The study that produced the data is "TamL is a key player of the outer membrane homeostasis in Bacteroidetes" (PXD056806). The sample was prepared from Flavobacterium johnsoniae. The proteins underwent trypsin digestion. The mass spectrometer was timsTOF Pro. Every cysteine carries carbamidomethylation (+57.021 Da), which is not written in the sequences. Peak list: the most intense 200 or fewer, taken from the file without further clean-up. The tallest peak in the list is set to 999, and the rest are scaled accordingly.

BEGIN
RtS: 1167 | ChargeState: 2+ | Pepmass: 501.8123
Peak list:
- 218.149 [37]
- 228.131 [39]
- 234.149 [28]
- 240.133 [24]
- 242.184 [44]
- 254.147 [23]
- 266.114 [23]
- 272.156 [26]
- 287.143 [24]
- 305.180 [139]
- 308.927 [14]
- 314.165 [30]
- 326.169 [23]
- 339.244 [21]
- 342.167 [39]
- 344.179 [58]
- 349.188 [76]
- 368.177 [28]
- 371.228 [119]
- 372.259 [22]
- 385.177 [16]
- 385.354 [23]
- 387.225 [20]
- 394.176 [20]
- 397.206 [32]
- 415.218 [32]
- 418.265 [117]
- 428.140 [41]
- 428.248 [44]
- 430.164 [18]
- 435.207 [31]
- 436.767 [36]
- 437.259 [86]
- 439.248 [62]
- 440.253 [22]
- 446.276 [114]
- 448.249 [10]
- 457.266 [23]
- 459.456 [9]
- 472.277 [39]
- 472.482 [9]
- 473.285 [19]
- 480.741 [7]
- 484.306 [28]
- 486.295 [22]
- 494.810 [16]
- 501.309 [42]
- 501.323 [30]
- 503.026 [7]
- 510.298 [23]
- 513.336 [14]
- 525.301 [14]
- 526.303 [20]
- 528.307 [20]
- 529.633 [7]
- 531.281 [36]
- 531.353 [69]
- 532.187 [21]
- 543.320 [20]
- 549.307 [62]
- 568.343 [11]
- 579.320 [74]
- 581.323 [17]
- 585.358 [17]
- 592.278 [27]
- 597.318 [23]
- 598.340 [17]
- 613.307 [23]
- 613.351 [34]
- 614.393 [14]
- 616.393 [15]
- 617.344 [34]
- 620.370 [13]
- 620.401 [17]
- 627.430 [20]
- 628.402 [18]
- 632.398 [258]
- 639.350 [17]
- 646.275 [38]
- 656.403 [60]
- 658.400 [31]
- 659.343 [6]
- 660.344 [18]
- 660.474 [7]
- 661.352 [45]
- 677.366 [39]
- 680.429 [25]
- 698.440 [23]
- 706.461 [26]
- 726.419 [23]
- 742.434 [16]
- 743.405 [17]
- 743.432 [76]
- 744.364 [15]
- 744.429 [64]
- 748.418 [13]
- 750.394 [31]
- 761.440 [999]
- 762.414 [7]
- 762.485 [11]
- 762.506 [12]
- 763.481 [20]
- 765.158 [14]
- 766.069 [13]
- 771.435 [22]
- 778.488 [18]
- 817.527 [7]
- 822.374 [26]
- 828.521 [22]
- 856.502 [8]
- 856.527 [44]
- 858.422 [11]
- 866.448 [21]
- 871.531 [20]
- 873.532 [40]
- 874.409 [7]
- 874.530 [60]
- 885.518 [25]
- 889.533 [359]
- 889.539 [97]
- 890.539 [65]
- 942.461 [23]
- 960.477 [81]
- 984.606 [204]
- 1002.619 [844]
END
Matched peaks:
234.149,y2 +SK
305.180,y3 +A
418.265,y4 +I
531.353,y5 +I
632.398,y6 +T
761.440,y7 +E
889.533,y8 +K
242.184,b2 +LK
371.228,b3 +E
472.277,b4 +T
585.358,b5 +I
698.440,b6 +I
856.527,b8 +AS
513.336,y5-H2O
614.393,y6-H2O
743.432,y7-H2O
871.531,y8-H2O
228.131,b4-NH3^2
568.343,b5-NH3
680.429,b6-H2O
828.521,a8
1002.619,p
326.169,internal-ETI-H2O
344.179,internal-ETI
457.266,internal-ETII
473.285,b4+i
744.429,y7-H2O+i
890.539,y8+i
Assignment: LKETIIASK
Confidence: near certain
Modifications: none
Formula: C45H83N11O14
Calculated mass: 1001.6121 Da
Precursor error: -2.0 ppm
Intensity explained: 56%
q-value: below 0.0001
Neutral mass: 1001.610 Da